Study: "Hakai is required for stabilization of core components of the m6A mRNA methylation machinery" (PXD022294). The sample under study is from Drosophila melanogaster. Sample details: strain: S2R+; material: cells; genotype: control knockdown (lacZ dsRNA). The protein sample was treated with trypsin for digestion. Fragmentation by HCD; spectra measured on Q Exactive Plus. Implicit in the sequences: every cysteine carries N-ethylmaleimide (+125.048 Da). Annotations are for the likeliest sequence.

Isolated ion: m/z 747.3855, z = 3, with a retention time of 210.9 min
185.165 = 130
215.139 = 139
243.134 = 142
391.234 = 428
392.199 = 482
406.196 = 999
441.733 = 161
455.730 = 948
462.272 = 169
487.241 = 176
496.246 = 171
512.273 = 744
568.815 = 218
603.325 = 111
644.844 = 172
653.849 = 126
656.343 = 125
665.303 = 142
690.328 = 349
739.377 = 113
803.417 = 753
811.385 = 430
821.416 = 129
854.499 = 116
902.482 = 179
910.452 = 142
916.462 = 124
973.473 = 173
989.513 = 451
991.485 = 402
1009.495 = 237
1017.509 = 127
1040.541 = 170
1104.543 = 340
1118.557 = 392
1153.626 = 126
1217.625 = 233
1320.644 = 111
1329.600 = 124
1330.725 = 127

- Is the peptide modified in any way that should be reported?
  Modifications to report: none.

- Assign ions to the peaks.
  {"y3": 391.234, "y4": 462.272, "y5": 690.328, "y6": 803.417, "y7": 902.482, "y8": 989.513, "y9": 1118.557, "b7": 821.416, "b9": 1009.495, "b9-H2O": 991.485, "b9-H2O 2+": 496.246, "b12-H2O": 1320.644, "a2": 185.165}

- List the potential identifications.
  1) VLHELDNSTIESVICAPFK | fairly high, 90%

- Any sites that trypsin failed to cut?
  There are none.